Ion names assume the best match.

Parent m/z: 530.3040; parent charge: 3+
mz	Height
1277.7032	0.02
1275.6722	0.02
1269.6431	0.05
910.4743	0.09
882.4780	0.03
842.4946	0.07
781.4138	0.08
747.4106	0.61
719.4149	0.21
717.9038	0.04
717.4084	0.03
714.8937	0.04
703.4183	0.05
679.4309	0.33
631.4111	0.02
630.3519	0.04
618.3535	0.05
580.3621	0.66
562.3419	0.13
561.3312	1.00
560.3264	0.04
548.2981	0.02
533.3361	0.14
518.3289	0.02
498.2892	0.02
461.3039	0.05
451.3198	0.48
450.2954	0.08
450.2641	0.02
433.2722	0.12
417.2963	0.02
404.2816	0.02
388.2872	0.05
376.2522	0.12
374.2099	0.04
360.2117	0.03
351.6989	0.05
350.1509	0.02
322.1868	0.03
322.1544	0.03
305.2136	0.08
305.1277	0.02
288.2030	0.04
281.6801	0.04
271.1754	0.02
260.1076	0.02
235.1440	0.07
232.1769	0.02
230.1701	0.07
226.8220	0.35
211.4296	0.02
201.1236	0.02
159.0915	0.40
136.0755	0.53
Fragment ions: 136.0755 (Imm-Y), 159.0915 (Imm-W), 281.6801 (y2-H2O++), 305.2136 (intact tag), 322.1544 (int. WY-CO), 350.1509 (int. WY), 376.2522 (b1), 433.2722 (b2), 451.3198 (y1), 533.3361 (a3), 561.3312 (b3), 580.3621 (y2), 679.4309 (y3), 719.4149 (a4), 747.4106 (b4), 842.4946 (y4), 882.4780 (a5), 910.4743 (b5)
Matches: {"(tmtpro)-AGQWYVEK(tmtpro)": "99%"}
Backbone bonds with an ion: 7 of 7
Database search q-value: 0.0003
Protein's organism: Bdellovibrio bacteriovorus

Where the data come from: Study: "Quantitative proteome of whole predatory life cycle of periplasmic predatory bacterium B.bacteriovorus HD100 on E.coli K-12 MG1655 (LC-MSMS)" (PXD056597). organism=Bdellovibrio bacteriovorus HD100. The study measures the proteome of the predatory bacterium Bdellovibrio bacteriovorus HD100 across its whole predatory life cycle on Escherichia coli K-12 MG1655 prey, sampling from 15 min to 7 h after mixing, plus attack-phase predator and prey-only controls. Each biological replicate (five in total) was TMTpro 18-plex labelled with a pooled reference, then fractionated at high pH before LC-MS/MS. The proteins had been digested by trypsin. The instrument in this experiment was Orbitrap Fusion Lumos.